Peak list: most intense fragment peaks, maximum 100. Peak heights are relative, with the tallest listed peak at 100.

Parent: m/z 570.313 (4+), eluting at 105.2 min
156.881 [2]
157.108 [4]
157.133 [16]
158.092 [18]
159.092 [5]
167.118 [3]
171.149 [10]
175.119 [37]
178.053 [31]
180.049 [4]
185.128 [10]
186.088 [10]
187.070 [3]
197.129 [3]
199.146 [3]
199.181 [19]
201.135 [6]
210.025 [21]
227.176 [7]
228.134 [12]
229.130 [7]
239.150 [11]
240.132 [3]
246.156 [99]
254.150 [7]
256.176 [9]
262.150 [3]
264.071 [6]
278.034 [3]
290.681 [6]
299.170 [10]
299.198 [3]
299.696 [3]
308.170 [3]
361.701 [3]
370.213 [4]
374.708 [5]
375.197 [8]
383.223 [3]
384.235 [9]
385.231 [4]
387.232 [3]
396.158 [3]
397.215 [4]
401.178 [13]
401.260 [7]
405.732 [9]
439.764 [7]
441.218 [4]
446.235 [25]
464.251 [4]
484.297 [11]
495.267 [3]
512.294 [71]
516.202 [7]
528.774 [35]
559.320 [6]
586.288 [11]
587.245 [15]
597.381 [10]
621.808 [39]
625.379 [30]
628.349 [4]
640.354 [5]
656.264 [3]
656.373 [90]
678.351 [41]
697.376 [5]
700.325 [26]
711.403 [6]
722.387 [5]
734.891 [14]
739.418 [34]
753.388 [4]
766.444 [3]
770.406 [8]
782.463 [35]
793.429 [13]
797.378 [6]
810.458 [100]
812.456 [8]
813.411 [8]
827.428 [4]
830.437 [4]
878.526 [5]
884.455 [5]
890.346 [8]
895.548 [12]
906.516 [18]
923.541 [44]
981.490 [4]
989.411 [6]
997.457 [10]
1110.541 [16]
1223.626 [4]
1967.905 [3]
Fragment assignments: {"y1+": 175.119, "y2+": 246.156, "y3+": 375.197, "y4+": 446.235, "y5+": 559.320, "y6+": 656.373, "y8++": 464.251, "y9++": 528.774, "y10++": 586.288, "y11++": 621.808, "y12++": 678.351, "y13++": 734.891, "y14++": 770.406, "y15++": 827.428, "b2+": 256.176, "b3+": 384.235, "b4+": 512.294, "b5+": 625.379, "b6+": 739.418, "b6++": 370.213, "b7+": 810.458, "b7++": 405.732, "b8+": 923.541, "y1-H2O+": 157.108, "y1-NH3+": 158.092, "y2-NH3+": 229.130, "y7-H2O+": 753.388, "b2-NH3+": 239.150, "b4-NH3+": 495.267, "b6-NH3+": 722.387, "b6-NH3++": 361.701, "b7-NH3+": 793.429, "b7-NH3++": 397.215, "b8-NH3+": 906.516, "a4+": 484.297, "a5+": 597.381, "a7+": 782.463, "a8+": 895.548, "int(AL-CO)": 157.133, "int(AL)": 185.128, "int(NA)": 186.088, "int(AD)": 187.070, "int(LL-CO)": 199.181, "int(LL)": 227.176, "int(LN)": 228.134, "int(LNA)": 299.170, "int(DER)": 401.178, "int(DERD)": 516.202}
Peptide: VRQQLNALLADERDPLAEAR
Conf.: very strong, 99%
Alternatives: none
Formula: C96H164N32O32; Calculated monoisotopic mass: 2277.2189 Da; Bonds covered: 17 of 19; Protein's organism: Leishmania tarentolae; Observed mass: 2277.223 Da; Residues the ladder does not order: V1-R2, R13-D14

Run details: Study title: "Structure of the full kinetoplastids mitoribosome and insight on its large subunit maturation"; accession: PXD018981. Organisms in this study: Leishmania tarentolae and Trypanosoma cruzi cruzi. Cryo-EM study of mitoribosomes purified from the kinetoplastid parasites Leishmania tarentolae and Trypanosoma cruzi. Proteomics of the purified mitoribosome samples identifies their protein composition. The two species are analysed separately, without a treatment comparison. The protease used was trypsin. Spectra from Q Exactive, fragmentation method HCD.